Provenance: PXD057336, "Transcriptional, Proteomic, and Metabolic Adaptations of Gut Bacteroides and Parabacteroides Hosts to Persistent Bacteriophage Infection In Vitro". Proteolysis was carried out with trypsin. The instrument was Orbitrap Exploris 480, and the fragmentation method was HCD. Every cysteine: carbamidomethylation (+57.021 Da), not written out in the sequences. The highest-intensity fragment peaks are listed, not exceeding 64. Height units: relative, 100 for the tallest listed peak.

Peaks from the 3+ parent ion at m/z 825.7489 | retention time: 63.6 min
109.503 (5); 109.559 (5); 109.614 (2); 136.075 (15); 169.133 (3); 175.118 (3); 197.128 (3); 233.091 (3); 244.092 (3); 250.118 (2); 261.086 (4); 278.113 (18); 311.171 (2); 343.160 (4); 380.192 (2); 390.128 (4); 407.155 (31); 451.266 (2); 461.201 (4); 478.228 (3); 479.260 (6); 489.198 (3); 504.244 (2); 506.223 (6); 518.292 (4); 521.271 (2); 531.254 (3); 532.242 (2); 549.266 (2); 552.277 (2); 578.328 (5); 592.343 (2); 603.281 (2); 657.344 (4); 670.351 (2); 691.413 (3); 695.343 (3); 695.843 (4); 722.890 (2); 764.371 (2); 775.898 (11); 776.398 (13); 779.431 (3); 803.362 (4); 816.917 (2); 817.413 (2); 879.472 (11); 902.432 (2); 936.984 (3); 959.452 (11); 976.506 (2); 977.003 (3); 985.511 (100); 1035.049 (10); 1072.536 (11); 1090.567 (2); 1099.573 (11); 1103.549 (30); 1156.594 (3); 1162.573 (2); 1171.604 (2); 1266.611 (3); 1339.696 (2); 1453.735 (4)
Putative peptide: YNEVPDAELPRTESLKDTIER
P(correct): 99%
Calculated mass: 2474.2289 Da
Error: -1.6 ppm
Cleavages seen: 11 of 20
Residues whose order the peaks leave open: A7-E8, P10-T12, E13-D17, T18-E20
Fragment assignments:
109.503 (5) "?"; 109.559 (5) "?"; 109.614 (2) "?"; 136.075 (15) "immonium Y"; 169.133 (3) "?"; 175.118 (3) "y1"; 197.128 (3) "?"; 233.091 (3) "?"; 244.092 (3) "int NE"; 250.118 (2) "a2"; 261.086 (4) "b2-17"; 278.113 (18) "b2"; 311.171 (2) "?"; 343.160 (4) "int NEV"; 380.192 (2) "?"; 390.128 (4) "b3-17"; 407.155 (31) "b3"; 451.266 (2) "?"; 461.201 (4) "?"; 478.228 (3) "a4"; 479.260 (6) "?"; 489.198 (3) "b4-17"; 504.244 (2) "?"; 506.223 (6) "b4"; 518.292 (4) "y4"; 521.271 (2) "?"; 531.254 (3) "?"; 532.242 (2) "?"; 549.266 (2) "?"; 552.277 (2) "?"; 578.328 (5) "?"; 592.343 (2) "?"; 603.281 (2) "b5"; 657.344 (4) "?"; 670.351 (2) "?"; 691.413 (3) "?"; 695.343 (3) "?"; 695.843 (4) "?"; 722.890 (2) "y12^2"; 764.371 (2) "?"; 775.898 (11) "?"; 776.398 (13) "?"; 779.431 (3) "y13^2"; 803.362 (4) "?"; 816.917 (2) "?"; 817.413 (2) "?"; 879.472 (11) "y15^2"; 902.432 (2) "?"; 936.984 (3) "y16^2"; 959.452 (11) "?"; 976.506 (2) "y17-18^2"; 977.003 (3) "y17-17^2"; 985.511 (100) "y17^2"; 1035.049 (10) "y18^2"; 1072.536 (11) "?"; 1090.567 (2) "y9"; 1099.573 (11) "y19^2"; 1103.549 (30) "?"; 1156.594 (3) "y20^2"; 1162.573 (2) "?"; 1171.604 (2) "?"; 1266.611 (3) "b11-18"; 1339.696 (2) "?"; 1453.735 (4) "?"
Likely interfering peptide: VPGGPAVIGVAEAENNR/2 at m/z 825.43, with 197.128 is b2; 311.171 is b4; 479.260 is b6; 532.242 is y4; 578.328 is b7; 691.413 is b8; 803.362 is y7; 902.432 is y8; 959.452 is y9; 1072.536 is y10; 1171.604 is y11; 1339.696 is y13; 1453.735 is y15